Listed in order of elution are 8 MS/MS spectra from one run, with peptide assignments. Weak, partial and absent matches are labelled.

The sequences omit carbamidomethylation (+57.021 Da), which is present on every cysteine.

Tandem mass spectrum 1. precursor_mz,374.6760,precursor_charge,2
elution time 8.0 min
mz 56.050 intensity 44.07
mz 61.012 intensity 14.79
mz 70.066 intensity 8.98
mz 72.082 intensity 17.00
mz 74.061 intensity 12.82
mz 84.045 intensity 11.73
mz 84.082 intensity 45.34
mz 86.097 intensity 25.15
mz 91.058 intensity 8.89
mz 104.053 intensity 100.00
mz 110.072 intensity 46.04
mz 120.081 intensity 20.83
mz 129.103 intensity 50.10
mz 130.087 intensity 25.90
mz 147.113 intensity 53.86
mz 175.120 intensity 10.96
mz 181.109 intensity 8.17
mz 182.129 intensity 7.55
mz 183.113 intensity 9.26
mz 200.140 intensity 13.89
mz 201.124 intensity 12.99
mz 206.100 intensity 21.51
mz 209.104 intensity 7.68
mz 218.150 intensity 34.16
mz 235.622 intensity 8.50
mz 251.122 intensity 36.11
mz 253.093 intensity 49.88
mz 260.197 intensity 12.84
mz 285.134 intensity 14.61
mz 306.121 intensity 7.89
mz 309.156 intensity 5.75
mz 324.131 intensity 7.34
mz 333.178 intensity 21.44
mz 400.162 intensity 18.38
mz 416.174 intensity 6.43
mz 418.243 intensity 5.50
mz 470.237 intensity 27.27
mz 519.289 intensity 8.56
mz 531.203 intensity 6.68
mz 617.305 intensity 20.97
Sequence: KDGDDAK (50%)
Labelled peaks:
mz 56.050 intensity 44.07 <?>
mz 61.012 intensity 14.79 <?>
mz 70.066 intensity 8.98 <?>
mz 72.082 intensity 17.00 <?>
mz 74.061 intensity 12.82 <?>
mz 84.045 intensity 11.73 <?>
mz 84.082 intensity 45.34 <Imm-K-NH3>
mz 86.097 intensity 25.15 <?>
mz 91.058 intensity 8.89 <?>
mz 104.053 intensity 100.00 <?>
mz 110.072 intensity 46.04 <?>
mz 120.081 intensity 20.83 <?>
mz 129.103 intensity 50.10 <y1-H2O>
mz 130.087 intensity 25.90 <y1-NH3>
mz 147.113 intensity 53.86 <y1>
mz 175.120 intensity 10.96 <?>
mz 181.109 intensity 8.17 <?>
mz 182.129 intensity 7.55 <?>
mz 183.113 intensity 9.26 <?>
mz 200.140 intensity 13.89 <y2-H2O>
mz 201.124 intensity 12.99 <y2-NH3>
mz 206.100 intensity 21.51 <?>
mz 209.104 intensity 7.68 <?>
mz 218.150 intensity 34.16 <y2>
mz 235.622 intensity 8.50 <?>
mz 251.122 intensity 36.11 <?>
mz 253.093 intensity 49.88 <?>
mz 260.197 intensity 12.84 <?>
mz 285.134 intensity 14.61 <?>
mz 306.121 intensity 7.89 <?>
mz 309.156 intensity 5.75 <?>
mz 324.131 intensity 7.34 <?>
mz 333.178 intensity 21.44 <y3>
mz 400.162 intensity 18.38 <?>
mz 416.174 intensity 6.43 <b4>
mz 418.243 intensity 5.50 <?>
mz 470.237 intensity 27.27 <?>
mz 519.289 intensity 8.56 <?>
mz 531.203 intensity 6.68 <b5>
mz 617.305 intensity 20.97 <?>

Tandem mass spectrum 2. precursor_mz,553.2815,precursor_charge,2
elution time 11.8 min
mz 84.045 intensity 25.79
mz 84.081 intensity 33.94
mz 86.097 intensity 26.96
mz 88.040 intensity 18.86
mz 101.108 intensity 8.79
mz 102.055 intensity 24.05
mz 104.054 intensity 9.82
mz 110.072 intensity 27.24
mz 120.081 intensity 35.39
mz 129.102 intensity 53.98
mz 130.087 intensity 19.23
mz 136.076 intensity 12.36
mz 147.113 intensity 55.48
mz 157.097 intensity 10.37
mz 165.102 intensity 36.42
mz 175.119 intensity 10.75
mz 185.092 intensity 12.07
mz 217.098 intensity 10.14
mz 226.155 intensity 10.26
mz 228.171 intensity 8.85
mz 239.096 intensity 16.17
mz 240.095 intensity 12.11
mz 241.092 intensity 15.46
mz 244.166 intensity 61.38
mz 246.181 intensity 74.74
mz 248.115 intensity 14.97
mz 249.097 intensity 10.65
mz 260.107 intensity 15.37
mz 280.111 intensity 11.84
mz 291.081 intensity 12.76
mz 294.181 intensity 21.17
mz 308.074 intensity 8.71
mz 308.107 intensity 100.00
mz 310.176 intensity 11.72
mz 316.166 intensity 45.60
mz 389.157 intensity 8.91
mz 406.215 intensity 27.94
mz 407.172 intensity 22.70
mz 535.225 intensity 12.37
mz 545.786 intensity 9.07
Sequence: no reliable match

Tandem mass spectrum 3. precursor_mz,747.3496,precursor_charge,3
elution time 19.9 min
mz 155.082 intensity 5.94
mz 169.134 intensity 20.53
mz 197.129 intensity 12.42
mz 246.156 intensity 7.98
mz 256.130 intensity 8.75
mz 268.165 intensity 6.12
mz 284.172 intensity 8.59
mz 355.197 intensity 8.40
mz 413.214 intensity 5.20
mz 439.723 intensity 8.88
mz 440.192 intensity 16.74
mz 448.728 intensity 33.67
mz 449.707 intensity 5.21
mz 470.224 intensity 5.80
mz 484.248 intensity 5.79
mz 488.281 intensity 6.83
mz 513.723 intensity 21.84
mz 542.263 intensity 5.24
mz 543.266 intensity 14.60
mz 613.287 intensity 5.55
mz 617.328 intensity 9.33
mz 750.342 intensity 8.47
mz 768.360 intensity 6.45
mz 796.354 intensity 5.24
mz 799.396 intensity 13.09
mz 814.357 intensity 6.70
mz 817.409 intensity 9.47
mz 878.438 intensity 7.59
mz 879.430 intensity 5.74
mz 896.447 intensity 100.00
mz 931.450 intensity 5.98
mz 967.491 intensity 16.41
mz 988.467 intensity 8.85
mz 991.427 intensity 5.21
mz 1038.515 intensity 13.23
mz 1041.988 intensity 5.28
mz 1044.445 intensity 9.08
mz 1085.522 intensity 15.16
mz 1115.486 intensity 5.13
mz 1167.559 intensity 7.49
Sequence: not identified

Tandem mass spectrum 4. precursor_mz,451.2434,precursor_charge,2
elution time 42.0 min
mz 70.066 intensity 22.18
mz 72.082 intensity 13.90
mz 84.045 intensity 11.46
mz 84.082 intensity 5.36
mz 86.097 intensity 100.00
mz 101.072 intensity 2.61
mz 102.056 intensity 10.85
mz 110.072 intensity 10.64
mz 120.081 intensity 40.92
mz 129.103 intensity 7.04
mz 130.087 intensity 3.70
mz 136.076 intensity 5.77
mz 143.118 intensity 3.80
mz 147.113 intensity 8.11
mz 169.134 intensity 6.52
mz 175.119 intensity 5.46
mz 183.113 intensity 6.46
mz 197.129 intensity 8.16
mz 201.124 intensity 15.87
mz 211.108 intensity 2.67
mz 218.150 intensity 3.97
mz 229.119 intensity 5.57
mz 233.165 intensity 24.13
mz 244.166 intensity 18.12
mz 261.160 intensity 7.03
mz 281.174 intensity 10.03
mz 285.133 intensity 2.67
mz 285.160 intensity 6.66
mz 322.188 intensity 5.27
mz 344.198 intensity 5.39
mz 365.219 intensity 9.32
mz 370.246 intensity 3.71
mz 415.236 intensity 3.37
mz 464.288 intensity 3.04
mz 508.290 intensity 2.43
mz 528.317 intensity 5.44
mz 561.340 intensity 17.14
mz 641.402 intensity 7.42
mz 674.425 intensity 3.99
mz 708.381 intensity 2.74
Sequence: unknown

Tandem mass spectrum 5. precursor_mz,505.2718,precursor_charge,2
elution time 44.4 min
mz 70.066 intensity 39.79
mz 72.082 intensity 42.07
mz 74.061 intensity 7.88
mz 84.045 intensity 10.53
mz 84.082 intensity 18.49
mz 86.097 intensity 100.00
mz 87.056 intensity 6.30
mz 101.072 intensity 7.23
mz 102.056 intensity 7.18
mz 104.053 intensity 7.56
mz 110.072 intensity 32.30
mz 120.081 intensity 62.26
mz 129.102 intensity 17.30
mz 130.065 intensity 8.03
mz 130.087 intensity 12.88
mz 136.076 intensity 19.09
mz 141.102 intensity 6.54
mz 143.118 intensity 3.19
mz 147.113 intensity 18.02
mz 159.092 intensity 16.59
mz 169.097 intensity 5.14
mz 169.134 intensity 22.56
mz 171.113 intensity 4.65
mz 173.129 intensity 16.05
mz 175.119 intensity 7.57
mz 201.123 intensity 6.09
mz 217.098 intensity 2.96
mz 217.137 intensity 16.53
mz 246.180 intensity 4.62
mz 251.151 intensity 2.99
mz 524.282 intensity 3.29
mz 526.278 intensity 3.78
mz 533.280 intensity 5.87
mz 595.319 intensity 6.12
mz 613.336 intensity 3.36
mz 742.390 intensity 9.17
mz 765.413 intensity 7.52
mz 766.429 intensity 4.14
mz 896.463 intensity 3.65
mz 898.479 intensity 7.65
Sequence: LMSDGLFVK (50%)
Labelled peaks:
mz 70.066 intensity 39.79 <?>
mz 72.082 intensity 42.07 <Imm-V>
mz 74.061 intensity 7.88 <?>
mz 84.045 intensity 10.53 <?>
mz 84.082 intensity 18.49 <Imm-K-NH3>
mz 86.097 intensity 100.00 <Imm-L/I>
mz 87.056 intensity 6.30 <?>
mz 101.072 intensity 7.23 <?>
mz 102.056 intensity 7.18 <?>
mz 104.053 intensity 7.56 <Imm-M>
mz 110.072 intensity 32.30 <?>
mz 120.081 intensity 62.26 <Imm-F>
mz 129.102 intensity 17.30 <y1-H2O>
mz 130.065 intensity 8.03 <?>
mz 130.087 intensity 12.88 <y1-NH3>
mz 136.076 intensity 19.09 <?>
mz 141.102 intensity 6.54 <?>
mz 143.118 intensity 3.19 <int. GL-CO>
mz 147.113 intensity 18.02 <y1>
mz 159.092 intensity 16.59 <?>
mz 169.097 intensity 5.14 <?>
mz 169.134 intensity 22.56 <?>
mz 171.113 intensity 4.65 <int. GL>
mz 173.129 intensity 16.05 <?>
mz 175.119 intensity 7.57 <?>
mz 201.123 intensity 6.09 <?>
mz 217.098 intensity 2.96 <?>
mz 217.137 intensity 16.53 <a2>
mz 246.180 intensity 4.62 <y2>
mz 251.151 intensity 2.99 <?>
mz 524.282 intensity 3.29 <?>
mz 526.278 intensity 3.78 <?>
mz 533.280 intensity 5.87 <?>
mz 595.319 intensity 6.12 <?>
mz 613.336 intensity 3.36 <?>
mz 742.390 intensity 9.17 <?>
mz 765.413 intensity 7.52 <y7>
mz 766.429 intensity 4.14 <?>
mz 896.463 intensity 3.65 <y8>
mz 898.479 intensity 7.65 <?>

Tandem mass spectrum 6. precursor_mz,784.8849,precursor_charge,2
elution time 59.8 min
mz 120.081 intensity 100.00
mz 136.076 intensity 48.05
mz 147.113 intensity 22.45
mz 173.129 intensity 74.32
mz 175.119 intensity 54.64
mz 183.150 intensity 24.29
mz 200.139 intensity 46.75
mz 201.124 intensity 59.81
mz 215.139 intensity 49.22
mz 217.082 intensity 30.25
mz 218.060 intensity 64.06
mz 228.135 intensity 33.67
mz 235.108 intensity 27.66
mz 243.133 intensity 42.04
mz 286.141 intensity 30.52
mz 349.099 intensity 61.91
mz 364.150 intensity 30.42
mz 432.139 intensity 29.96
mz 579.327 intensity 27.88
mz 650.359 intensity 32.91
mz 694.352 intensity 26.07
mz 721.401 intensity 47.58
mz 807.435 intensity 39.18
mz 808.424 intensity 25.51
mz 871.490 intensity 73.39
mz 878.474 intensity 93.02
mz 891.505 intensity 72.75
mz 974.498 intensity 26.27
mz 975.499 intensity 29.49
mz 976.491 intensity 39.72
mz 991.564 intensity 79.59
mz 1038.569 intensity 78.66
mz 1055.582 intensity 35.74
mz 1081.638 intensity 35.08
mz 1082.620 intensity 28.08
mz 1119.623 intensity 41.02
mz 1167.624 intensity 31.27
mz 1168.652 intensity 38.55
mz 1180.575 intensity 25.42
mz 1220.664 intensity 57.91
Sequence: CGMTQLALNYIER (90%)
Matched intensity: 33% | Backbone bonds with an ion: 8 of 12
Labelled peaks:
mz 120.081 intensity 100.00 <?>
mz 136.076 intensity 48.05 <Imm-Y>
mz 147.113 intensity 22.45 <?>
mz 173.129 intensity 74.32 <?>
mz 175.119 intensity 54.64 <y1>
mz 183.150 intensity 24.29 <?>
mz 200.139 intensity 46.75 <?>
mz 201.124 intensity 59.81 <?>
mz 215.139 intensity 49.22 <?>
mz 217.082 intensity 30.25 <?>
mz 218.060 intensity 64.06 <b2>
mz 228.135 intensity 33.67 <?>
mz 235.108 intensity 27.66 <?>
mz 243.133 intensity 42.04 <?>
mz 286.141 intensity 30.52 <?>
mz 349.099 intensity 61.91 <b3>
mz 364.150 intensity 30.42 <?>
mz 432.139 intensity 29.96 <b4-H2O>
mz 579.327 intensity 27.88 <?>
mz 650.359 intensity 32.91 <?>
mz 694.352 intensity 26.07 <y5>
mz 721.401 intensity 47.58 <?>
mz 807.435 intensity 39.18 <y6>
mz 808.424 intensity 25.51 <?>
mz 871.490 intensity 73.39 <?>
mz 878.474 intensity 93.02 <y7>
mz 891.505 intensity 72.75 <?>
mz 974.498 intensity 26.27 <?>
mz 975.499 intensity 29.49 <?>
mz 976.491 intensity 39.72 <?>
mz 991.564 intensity 79.59 <y8>
mz 1038.569 intensity 78.66 <?>
mz 1055.582 intensity 35.74 <?>
mz 1081.638 intensity 35.08 <?>
mz 1082.620 intensity 28.08 <?>
mz 1119.623 intensity 41.02 <y9>
mz 1167.624 intensity 31.27 <?>
mz 1168.652 intensity 38.55 <?>
mz 1180.575 intensity 25.42 <?>
mz 1220.664 intensity 57.91 <y10>

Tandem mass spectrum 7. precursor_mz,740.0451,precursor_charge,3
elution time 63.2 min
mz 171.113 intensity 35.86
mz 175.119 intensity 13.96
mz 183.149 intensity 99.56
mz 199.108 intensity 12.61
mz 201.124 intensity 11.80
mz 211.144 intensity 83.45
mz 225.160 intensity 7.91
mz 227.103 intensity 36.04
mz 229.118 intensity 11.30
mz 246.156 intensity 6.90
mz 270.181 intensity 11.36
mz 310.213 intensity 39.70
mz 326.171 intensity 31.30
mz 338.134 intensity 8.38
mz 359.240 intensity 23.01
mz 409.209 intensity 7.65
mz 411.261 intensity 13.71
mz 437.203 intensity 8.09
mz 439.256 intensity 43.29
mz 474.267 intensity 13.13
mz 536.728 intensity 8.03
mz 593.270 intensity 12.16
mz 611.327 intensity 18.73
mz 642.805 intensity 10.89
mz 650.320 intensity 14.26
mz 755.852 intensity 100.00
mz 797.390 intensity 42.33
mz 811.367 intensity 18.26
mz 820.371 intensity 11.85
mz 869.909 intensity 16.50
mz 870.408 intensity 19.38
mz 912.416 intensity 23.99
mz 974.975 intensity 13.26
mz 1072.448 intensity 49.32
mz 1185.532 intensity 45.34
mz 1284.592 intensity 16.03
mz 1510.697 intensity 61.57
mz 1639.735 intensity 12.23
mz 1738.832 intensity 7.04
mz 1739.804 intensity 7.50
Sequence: no confident match

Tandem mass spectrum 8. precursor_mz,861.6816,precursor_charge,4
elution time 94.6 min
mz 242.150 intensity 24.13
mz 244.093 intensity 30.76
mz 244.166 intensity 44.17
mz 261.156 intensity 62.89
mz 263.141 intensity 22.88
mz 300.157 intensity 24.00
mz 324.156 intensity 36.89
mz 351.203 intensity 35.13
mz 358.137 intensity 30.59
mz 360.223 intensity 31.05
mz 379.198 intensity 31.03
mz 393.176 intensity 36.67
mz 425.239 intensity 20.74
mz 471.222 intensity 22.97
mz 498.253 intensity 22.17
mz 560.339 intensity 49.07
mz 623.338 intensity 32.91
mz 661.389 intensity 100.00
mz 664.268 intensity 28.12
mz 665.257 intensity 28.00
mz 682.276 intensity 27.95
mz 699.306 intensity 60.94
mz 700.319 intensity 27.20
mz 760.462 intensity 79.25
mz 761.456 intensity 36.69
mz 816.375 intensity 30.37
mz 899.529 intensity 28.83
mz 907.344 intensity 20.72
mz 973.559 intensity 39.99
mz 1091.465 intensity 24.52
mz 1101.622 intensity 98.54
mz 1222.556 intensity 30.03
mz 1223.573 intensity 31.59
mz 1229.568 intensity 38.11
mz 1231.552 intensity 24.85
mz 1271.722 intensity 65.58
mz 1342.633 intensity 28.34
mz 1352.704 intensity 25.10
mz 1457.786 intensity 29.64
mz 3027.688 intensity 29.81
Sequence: no peptide assigned

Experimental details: Apparently 1 µg total protein injected on a Q Exactive with a 12 cm column at room temperature; acetic acid may have been used in extraction. The protease here was trypsin. MS2 fragmentation method: HCD.